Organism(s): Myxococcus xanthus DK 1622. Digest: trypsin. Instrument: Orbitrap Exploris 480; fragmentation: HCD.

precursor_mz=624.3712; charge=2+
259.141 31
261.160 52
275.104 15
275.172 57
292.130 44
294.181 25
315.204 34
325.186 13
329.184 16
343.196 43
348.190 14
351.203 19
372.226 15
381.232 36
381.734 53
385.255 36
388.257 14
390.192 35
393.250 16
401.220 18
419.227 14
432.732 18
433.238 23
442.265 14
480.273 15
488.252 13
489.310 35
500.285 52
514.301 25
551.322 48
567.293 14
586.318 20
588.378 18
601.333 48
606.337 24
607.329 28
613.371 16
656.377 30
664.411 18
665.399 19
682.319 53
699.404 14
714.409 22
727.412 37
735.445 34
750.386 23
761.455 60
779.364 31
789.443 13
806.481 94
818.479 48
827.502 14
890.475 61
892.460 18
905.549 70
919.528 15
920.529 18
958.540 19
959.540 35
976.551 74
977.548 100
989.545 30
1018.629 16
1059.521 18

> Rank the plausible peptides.
GTALVAFVTLKQ (firm, 99%)

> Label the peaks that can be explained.
275.17 (y2) | 388.26 (y3) | 489.31 (y4) | 588.38 (y5) | 735.45 (y6) | 806.48 (y7) | 905.55 (y8) | 1018.63 (y9) | 343.20 (b4) | 442.27 (b5) | 789.44 (y7-NH3) | 325.19 (b4-H2O) | 315.20 (a4) | 348.19 (int FVT) | 419.23 (int AFVT)

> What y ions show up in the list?
y2, y3, y4, y5, y6, y7, y8 and y9.

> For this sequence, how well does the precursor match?
That is an error of -0.5 ppm, since the calculated m/z is 624.3715.

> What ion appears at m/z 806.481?
It is y7 at m/z 806.481: the last 7 residues (AFVTLKQ), charge 1+.